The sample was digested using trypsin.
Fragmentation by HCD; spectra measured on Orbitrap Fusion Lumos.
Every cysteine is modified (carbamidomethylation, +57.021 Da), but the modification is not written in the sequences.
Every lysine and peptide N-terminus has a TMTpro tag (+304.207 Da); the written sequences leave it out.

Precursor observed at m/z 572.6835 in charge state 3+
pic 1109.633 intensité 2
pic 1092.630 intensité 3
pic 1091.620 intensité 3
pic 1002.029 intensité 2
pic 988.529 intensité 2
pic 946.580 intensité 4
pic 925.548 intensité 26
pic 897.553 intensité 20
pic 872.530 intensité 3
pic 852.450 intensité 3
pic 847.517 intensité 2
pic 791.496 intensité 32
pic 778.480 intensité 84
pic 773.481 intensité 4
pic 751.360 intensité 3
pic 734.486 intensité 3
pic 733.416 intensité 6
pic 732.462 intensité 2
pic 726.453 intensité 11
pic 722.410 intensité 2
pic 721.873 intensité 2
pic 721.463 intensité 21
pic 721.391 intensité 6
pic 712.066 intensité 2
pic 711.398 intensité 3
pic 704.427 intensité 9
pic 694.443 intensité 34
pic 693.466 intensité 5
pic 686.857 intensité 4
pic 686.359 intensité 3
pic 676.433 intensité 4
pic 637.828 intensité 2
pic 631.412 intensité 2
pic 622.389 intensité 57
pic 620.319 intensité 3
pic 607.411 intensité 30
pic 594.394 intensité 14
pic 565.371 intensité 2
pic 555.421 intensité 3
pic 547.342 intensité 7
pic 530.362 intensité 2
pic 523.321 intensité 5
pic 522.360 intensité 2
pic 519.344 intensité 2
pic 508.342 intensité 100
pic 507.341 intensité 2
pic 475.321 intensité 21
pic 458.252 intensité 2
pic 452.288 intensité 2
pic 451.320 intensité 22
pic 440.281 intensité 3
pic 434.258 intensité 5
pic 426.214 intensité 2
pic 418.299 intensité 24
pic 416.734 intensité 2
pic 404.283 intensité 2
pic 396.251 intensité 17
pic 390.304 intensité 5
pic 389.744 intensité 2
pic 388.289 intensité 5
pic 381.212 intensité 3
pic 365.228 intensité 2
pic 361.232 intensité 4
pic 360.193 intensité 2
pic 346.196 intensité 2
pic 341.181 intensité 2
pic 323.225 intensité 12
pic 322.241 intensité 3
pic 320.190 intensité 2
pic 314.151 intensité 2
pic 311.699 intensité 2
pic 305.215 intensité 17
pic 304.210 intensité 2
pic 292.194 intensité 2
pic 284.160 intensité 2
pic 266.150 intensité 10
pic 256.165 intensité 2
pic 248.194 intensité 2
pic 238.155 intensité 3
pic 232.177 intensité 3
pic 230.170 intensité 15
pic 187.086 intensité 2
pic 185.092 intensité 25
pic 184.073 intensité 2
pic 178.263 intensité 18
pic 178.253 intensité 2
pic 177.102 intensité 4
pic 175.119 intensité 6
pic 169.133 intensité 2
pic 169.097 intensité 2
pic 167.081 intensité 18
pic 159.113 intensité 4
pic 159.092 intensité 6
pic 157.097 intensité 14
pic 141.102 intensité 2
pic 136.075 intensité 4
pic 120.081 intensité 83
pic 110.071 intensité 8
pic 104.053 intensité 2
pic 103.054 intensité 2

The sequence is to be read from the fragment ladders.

Precursor m/z 572.6835, charge 3+, neutral mass 1715.029 Da.

y-ion series, C-terminus onward, starting at 19.018 (water plus a proton):
y1 451.320: +432.302 = K(+304.21)
y2 508.342: +57.022 = G
y3 607.411: +99.069 = V
y4 694.443: +87.032 = S
y5 791.496: +97.053 = P
Beyond the last y ion, up to the whole peptide (MH+): 924.54 = a gap, left open

b-ion series, N-terminus onward, starting at 1.007 (a proton):
b1 418.299: +417.292 = L/I with the terminal +304.21
b2 475.321: +57.022 = G
b3 622.389: +147.068 = F
b4 721.463: +99.074 = V
b5 778.480: +57.017 = G
b6 925.548: +147.068 = F
b8 1109.633: +184.085 = tentatively P + S, order unknown
Beyond the last b ion, up to the whole peptide (MH+, less water): 588.39 = tentatively K(+304.21) + R, order unknown

Peptide match IGFVGFPSVGK; calc. mass 1715.027 Da. These steps cannot tell L from I.

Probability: 99%
Explained peaks:
120.081 → F immonium
157.097 → internal VG
167.081 → internal PS-H2O
185.092 → internal PS
266.150 → internal PSV-H2O
284.160 → internal PSV
304.210 → y3++
305.215 → cleaved tag
341.181 → internal PSVG
390.304 → a1
396.251 → y5++
418.299 → b1
451.320 → y1
475.321 → b2
508.342 → y2
594.394 → a3
607.411 → y3
622.389 → b3
676.433 → y4-H2O
693.466 → a4
694.443 → y4
721.463 → b4
773.481 → y5-H2O
778.480 → b5
791.496 → y5
897.553 → a6
925.548 → b6
1091.620 → b8-H2O
1092.630 → b8-H2O isotope
1109.633 → b8